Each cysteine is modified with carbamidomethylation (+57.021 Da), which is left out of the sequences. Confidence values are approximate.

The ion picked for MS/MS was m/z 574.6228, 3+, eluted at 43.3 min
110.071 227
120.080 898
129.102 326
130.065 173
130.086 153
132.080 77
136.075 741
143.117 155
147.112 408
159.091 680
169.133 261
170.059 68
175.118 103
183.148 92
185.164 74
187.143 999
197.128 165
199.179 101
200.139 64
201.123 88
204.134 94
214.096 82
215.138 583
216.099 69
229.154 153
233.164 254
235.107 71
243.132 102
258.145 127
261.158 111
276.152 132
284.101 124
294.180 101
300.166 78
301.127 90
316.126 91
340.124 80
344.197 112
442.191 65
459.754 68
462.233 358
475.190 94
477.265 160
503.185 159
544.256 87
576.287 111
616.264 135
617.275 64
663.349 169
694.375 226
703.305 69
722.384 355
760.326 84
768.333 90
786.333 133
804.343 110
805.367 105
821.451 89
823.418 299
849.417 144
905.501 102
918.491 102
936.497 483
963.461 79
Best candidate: YSDHISTPVFLWEK
Confidence in the match: 99%
PTMs: none
Elemental formula: C82H116N18O23
Mass error: +0.3 ppm
Precursor neutral mass: 1720.847 Da
Peak assignments: y1 +K at 147.112, y2 +E at 276.152, y3 +W at 462.233, y5 +FL at 722.384, y6 +V at 821.451, y7 +P at 918.491, y7++ at 459.754, b4 at 503.185, b5 +I at 616.264, b6 +S at 703.305, b7 +T at 804.343, y1-H2O at 129.102, y1-NH3 at 130.086, y2-H2O at 258.145, b7-H2O at 786.333, a4 at 475.190, PV-CO internal at 169.133, PV internal at 197.128, IS internal at 201.123, FL-CO internal at 233.164, FL internal at 261.158, LW internal at 300.166, WE internal at 316.126, SDH internal at 340.124, PVF internal at 344.197, H immonium at 110.071, F immonium at 120.080, Y immonium at 136.075, W immonium at 159.091

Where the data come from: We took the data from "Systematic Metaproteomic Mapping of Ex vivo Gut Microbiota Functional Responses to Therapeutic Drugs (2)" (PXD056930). Recorded for this sample: organism: human gut metagenome; material: feces (ex vivo cultured gut microbiota). The peptides result from digestion with trypsin. Fragmentation: HCD; instrument: Orbitrap Exploris 480.